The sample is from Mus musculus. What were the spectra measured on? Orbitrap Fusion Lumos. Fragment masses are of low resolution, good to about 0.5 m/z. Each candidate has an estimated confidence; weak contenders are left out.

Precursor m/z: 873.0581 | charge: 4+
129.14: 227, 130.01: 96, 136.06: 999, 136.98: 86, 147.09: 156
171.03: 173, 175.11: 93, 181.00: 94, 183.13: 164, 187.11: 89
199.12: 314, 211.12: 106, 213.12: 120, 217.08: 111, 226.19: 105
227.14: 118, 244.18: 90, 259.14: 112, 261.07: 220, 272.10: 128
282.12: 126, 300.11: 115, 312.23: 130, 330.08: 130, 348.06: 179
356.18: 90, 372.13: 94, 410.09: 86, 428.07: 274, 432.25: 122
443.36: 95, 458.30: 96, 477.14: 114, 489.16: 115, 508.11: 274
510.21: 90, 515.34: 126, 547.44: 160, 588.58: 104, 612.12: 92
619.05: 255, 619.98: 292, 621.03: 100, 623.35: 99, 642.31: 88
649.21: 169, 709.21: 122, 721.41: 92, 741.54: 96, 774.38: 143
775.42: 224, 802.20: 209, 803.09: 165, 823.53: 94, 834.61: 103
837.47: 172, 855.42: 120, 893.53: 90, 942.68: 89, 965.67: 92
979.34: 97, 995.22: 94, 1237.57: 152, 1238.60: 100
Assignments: no ion series assigned
Proposed peptide: unknown